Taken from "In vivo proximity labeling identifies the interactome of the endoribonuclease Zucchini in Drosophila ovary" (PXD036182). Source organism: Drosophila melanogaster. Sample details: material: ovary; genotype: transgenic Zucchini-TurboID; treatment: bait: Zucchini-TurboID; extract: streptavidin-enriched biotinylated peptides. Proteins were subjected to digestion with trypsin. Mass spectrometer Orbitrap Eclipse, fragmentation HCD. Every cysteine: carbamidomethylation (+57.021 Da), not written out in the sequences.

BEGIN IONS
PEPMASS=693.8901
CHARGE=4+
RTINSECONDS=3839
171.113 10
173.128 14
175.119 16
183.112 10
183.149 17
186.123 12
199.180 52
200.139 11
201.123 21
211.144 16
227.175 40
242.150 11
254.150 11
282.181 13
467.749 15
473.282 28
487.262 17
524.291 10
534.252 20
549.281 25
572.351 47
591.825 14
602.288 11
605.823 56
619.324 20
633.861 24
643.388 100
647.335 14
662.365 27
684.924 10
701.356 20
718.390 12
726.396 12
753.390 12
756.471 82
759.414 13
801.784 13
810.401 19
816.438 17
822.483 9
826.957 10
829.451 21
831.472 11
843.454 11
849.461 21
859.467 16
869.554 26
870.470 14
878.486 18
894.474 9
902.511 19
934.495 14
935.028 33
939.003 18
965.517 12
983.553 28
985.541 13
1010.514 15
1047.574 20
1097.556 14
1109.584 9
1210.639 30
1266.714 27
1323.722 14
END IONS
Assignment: ILVTAADVIHSWTVPALGVKVDGTPGR
Assignment confidence: 90%
Mods: none | Calculated mass: 2771.5334 Da | Precursor error: -0.8 ppm | Share of listed intensity explained: 26% | Bond coverage: 12 of 26 | Measured neutral mass: 2771.531 Da | Order taken from the database: T4-I9, W12-V14, P15-L17, G18-V19, G23-G26
Explained peaks: 175.119 is y1, 199.180 is a2, 227.175 is b2, 242.150 is int. ALG, 282.181 is int. PAL, 487.262 is y5, 602.288 is y6, 633.861 is y13++, 701.356 is y7, 816.438 is y24+++, 826.957 is y16++, 829.451 is y8, 849.461 is y25+++, 870.470 is y17++, 939.003 is y18++, 985.541 is y10, 1266.714 is y13
Probably mixed in: LPLNRPPGAMYLLAVVQAR (3+), giving 211.144 is b2, 473.282 is y4, 572.351 is y5, 643.388 is y6, 756.471 is y7, 869.554 is y8, 1047.574 is b10, 1210.639 is b11, 1323.722 is b12